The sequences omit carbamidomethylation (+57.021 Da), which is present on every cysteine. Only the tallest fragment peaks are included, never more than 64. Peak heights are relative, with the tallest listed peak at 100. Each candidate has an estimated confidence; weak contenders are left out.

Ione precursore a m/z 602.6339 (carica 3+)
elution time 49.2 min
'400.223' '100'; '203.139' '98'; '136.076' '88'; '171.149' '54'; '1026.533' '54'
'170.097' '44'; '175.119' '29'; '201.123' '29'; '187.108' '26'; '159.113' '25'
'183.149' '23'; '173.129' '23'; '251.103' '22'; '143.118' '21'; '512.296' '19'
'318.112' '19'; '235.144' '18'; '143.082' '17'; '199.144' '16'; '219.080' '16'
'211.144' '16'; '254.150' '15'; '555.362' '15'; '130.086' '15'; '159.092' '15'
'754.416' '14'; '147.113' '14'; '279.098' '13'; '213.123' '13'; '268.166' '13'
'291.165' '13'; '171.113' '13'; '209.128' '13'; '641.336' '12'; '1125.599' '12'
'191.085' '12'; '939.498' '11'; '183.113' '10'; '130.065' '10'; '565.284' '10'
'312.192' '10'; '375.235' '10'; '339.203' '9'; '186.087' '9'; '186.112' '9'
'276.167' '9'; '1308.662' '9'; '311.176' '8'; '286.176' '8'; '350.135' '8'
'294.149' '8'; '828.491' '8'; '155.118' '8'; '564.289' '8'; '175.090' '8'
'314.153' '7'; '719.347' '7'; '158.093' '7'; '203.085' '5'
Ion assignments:
* 175.119 = y1 +R
* 276.167 = y2 +T
* 375.235 = y3 +V
* 512.296 = y4 +H
* 641.336 = y5 +E
* 754.416 = y6 +L
* 939.498 = y8 +GQ
* 1026.533 = y9 +S
* 1125.599 = y10 +V
* 201.123 = b2 +IS
* 158.093 = y1-17
* 183.113 = b2-18
* 314.153 = b3-18
* 173.129 = a2
* 318.112 = internal-MAD
* 350.135 = internal-ADY
* 136.076 = Y immonium
Rank 1: ISMADYVSGQLEHVTR
Confidence in the match: very high
PTMs: none
Molecular formula: C77H124N22O26S
Calculated mass: 1804.8778 Da
Error: +1.2 ppm
Bonds covered: 10 of 15
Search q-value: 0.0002
From protein: ATP-dependent 6-phosphofructokinase (PFKL, A0A9L0S0F5)
Position in protein: 755-770
Observed mass: 1804.880 Da
Stretches of unproven order: I1-S2, M3-Y6, G9-Q10

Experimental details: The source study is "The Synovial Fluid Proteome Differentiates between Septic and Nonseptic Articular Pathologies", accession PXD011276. Derived from Equus caballus. The sample was digested using trypsin. Measured on Q Exactive.